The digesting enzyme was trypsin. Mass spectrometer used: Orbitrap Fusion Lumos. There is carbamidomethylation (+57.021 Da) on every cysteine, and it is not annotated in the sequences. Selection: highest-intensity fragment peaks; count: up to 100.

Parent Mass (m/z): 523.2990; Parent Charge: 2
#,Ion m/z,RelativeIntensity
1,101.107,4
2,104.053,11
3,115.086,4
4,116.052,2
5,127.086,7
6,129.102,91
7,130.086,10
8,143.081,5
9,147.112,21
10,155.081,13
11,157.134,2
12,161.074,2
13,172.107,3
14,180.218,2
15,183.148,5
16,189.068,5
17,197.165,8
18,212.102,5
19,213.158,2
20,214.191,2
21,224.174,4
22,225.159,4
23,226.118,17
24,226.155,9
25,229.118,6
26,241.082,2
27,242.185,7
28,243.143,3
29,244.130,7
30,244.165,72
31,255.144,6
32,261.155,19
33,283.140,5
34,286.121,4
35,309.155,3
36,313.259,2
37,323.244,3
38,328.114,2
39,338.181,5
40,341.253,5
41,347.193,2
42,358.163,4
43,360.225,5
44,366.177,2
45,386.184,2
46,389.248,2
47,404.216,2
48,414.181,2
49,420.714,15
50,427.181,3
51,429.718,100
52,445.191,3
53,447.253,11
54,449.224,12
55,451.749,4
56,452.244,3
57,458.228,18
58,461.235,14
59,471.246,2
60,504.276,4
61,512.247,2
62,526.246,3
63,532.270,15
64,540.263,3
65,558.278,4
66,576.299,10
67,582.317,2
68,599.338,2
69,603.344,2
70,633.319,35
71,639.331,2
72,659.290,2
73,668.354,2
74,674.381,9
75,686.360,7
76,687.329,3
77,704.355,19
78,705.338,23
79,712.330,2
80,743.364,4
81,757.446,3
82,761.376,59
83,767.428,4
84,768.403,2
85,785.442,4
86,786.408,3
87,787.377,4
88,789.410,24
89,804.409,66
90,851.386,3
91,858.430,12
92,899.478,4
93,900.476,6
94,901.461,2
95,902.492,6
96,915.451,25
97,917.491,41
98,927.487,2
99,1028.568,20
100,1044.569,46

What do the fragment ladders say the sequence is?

The neutral mass of the precursor (m/z 523.2990, 2+) is 1044.583 Da.

y series, reading in from the C-terminus, initial value water plus a proton (19.018):
y1 147.112: +128.094 = K
y2 261.155: +114.043 = N
y3 360.225: +99.070 = V
y4 447.253: +87.028 = S
y5 576.299: +129.046 = E
y6 705.338: +129.039 = E
y7 804.409: +99.071 = V
y8 917.491: +113.082 = L/I
Interval from the last y ion to the full peptide (MH+): 128.10 = K

b series, reading in from the N-terminus, initial value a proton (1.007):
b2 242.185: +241.178 = a gap consistent with K + L/I
b3 341.253: +99.068 = V
b5 599.338: +258.085 = a mass that would fit E + E
b6 686.360: +87.022 = S
b7 785.442: +99.082 = V
b8 899.478: +114.036 = N
Last b ion to MH+ minus water: 128.10 = K

matched_peptide = KLVEESVNK; calculated_mass = 1044.582 Da. Caveat: nothing in these steps tells L from I.

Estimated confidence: confident, 99%
Ion assignments: a1 (101.107) | y1-H2O (129.102) | y1-NH3 (130.086) | y1 (147.112) | a2 (214.191) | b2-H2O (224.174) | b2-NH3 (225.159) | b2 (242.185) | y2-H2O (243.143) | y2-NH3 (244.130) | y2 (261.155) | a3 (313.259) | b3-H2O (323.244) | b3 (341.253) | y3 (360.225) | internal VEES (445.191) | y4 (447.253) | internal LVEE (471.246) | y5-H2O (558.278) | y5 (576.299) | b5-NH3 (582.317) | b5 (599.338) | b6-H2O (668.354) | b6 (686.360) | y6-H2O (687.329) | y6 (705.338) | a7 (757.446) | b7-H2O (767.428) | b7-NH3 (768.403) | b7 (785.442) | y7-H2O (786.408) | y7-NH3 (787.377) | y7 (804.409) | b8 (899.478) | y8-NH3 (900.476) | y8 (917.491)